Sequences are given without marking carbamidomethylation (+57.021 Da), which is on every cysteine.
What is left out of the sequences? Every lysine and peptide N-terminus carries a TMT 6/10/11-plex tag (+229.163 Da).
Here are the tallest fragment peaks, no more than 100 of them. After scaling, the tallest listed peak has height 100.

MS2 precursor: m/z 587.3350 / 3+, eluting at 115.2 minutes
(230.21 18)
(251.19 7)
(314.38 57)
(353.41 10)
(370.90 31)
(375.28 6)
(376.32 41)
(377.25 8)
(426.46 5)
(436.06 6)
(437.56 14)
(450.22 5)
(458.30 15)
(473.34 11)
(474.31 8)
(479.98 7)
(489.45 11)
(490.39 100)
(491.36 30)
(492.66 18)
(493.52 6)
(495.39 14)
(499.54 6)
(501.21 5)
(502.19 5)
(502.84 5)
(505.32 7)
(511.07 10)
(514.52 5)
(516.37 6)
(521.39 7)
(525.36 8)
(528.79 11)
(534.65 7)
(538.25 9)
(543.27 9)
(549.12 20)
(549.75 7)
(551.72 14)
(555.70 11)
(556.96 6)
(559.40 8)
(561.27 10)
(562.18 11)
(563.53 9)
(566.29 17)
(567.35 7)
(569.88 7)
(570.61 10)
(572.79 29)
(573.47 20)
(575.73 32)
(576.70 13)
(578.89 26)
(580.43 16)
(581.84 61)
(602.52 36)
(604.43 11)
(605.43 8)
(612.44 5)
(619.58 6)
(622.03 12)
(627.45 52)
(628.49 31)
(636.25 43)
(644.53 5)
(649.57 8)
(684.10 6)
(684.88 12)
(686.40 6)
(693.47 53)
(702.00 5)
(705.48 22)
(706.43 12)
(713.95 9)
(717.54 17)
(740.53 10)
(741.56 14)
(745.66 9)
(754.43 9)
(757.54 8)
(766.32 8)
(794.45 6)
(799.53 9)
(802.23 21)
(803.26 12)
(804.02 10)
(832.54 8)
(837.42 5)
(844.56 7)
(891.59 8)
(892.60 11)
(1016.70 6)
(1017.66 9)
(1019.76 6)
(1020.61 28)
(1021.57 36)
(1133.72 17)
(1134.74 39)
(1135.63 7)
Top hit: FQVTWELHNK
Confidence: 99%
Formula: C77[13C]8H128N18[15N]2O20
Calculated mass: 1758.9823 Da
Error: +0.5 ppm
Cleavages seen: 8 of 9
Protein: Protein FAM193A (FAM193A, P78312)
Residues: 63-72
Species: Homo sapiens
Peak identities: y1 +K = 376.32 | y2 +N = 490.39 | y3 +H = 627.45 | y3^2+ = 314.38 | y4 +L = 740.53 | y4^2+ = 370.90 | y7^2+ +TWE = 578.89 | b2 +FQ = 505.32 | b3 +V = 604.43 | b4 +T = 705.48 | b5 +W = 891.59 | b6 +E = 1020.61 | b6^2+ = 511.07 | b7 +L = 1133.72 | b8^2+ +H = 636.25 | y2-NH3 = 473.34 | y7-H2O^2+ = 569.88 | y2 13C = 491.36 | b4 13C = 706.43

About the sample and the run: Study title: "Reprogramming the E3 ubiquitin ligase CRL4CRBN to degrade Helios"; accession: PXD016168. In terms of species, the sample is from Homo sapiens. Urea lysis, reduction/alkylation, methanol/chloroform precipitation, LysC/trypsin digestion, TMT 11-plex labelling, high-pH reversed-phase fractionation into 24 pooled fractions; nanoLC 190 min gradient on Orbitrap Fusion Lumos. Sample conditions: run type: fraction series; strain: Jurkat; material: cells; health: T-cell acute lymphoblastic leukemia cell line; time: 4 hours; tmt channels: vehicle (DMSO) x3, ALV1 1 µM, ALV2 1 µM; fraction: 12. Enzyme used for proteolysis: trypsin. Measured on Orbitrap Fusion Lumos (CID). Fragment masses are of low resolution, good to about 0.5 m/z.